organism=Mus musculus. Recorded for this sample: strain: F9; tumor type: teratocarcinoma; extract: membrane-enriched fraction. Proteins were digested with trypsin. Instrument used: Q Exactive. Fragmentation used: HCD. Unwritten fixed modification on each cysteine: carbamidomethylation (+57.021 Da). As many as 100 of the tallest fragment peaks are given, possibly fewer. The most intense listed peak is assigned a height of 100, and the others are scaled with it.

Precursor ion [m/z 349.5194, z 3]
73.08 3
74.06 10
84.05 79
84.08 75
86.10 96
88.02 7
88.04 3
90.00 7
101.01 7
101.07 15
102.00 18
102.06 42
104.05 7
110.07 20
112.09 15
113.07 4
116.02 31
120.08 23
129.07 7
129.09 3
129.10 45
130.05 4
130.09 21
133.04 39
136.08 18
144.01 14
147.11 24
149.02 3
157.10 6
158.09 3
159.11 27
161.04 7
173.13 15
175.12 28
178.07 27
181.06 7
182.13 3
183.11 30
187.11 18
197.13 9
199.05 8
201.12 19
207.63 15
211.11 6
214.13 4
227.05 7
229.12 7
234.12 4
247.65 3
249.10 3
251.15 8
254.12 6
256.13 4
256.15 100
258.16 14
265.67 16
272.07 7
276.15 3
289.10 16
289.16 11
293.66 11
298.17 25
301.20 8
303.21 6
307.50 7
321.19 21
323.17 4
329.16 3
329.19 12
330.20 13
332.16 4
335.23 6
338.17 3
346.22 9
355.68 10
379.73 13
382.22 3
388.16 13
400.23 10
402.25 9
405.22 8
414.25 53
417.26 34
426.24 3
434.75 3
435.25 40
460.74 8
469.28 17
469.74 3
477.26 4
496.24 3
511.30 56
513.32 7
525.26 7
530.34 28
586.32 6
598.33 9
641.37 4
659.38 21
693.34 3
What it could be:
1. CQVELNRK [high]
Calculated monoisotopic mass: 1045.5339 Da; Precursor error: +2.4 ppm; Explained intensity: 45%; Source protein: Large ribosomal subunit protein bL20m (Mrpl20, Q9CQL4); Location: 93-100; Measured neutral mass: 1045.536 Da
Annotated peaks:
- 147.11: y1
- 74.06: y1^2
- 303.21: y2
- 417.26: y3
- 530.34: y4
- 265.67: y4^2
- 659.38: y5
- 330.20: y5^2
- 379.73: y6^2
- 289.10: b2
- 388.16: b3
- 129.10: y1-18
- 130.09: y1-17
- 400.23: y3-17
- 513.32: y4-17
- 641.37: y5-18
- 321.19: y5-18^2
- 434.75: y7-18^2
- 435.25: y7-17^2
- 272.07: b2-17
- 133.04: a1
- 84.05: Imm-E-18
- 84.08: Imm-K-17
- 86.10: Imm-L/I
- 101.07: Imm-Q
- 102.06: Imm-E
- 112.09: Imm-R-17